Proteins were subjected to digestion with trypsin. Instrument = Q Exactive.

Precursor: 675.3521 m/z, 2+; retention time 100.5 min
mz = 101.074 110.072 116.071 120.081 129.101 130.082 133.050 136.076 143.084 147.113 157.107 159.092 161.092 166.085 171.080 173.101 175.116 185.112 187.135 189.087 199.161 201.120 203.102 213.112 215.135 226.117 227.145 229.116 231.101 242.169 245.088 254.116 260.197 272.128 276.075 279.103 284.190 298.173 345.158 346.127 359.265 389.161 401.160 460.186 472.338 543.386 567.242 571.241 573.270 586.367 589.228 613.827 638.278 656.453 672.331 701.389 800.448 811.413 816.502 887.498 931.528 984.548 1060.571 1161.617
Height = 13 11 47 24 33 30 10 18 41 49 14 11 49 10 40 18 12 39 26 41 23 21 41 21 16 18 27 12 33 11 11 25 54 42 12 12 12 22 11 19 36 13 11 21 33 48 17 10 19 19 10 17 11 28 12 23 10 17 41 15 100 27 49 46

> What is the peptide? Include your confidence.
STTEDC[Carbamidomethyl]IALVLK
Match confidence: confident

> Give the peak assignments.
| m/z | ion |
|---|---|
| 129.101 | y1-H2O |
| 147.113 | y1 |
| 161.092 | a2 |
| 189.087 | b2 |
| 260.197 | y2 |
| 272.128 | b3-H2O |
| 345.158 | int(C[Carbamidomethyl]IA) |
| 346.127 | int(TED) |
| 359.265 | y3 |
| 460.186 | int(DC[Carbamidomethyl]IA) |
| 543.386 | y5 |
| 816.502 | y7 |
| 931.528 | y8 |
| 1060.571 | y9 |
| 1161.617 | y10 |

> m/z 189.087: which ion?
m/z 189.087 represents b2, namely the first 2 residues (ST), charge 1+.

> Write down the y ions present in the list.
y1, y2, y3, y5, y7, y8, y9 and y10.